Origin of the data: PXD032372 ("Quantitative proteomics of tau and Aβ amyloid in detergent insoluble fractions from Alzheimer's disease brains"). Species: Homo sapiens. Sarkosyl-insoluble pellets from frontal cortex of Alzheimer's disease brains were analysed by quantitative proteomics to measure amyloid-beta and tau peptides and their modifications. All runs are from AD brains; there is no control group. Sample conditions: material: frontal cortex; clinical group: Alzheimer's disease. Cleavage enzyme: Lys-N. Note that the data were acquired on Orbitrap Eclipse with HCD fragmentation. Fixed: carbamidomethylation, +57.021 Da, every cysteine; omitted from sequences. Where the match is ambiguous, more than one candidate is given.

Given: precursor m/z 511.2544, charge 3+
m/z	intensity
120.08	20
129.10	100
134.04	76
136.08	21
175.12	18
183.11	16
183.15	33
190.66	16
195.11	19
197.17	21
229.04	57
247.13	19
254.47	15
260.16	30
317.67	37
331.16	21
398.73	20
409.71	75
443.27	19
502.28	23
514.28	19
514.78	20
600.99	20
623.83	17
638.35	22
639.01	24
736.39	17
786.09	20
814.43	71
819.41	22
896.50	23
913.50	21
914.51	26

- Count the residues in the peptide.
  13 residues in total.

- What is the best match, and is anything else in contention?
  KKEAELDVNEELD
Posterior probability: 0.99

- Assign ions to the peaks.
  129.10 b2(2+), 134.04 y1, 247.13 y2, 514.28 b9(2+), 814.43 b7, 913.50 b8

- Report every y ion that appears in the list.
  y1 and y2.

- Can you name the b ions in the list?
  b2, b7, b8 and b9.

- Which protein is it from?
  Platelet-activating factor acetylhydrolase IB subunit beta (PAFAH1B1, P43034), residues 32 to 44.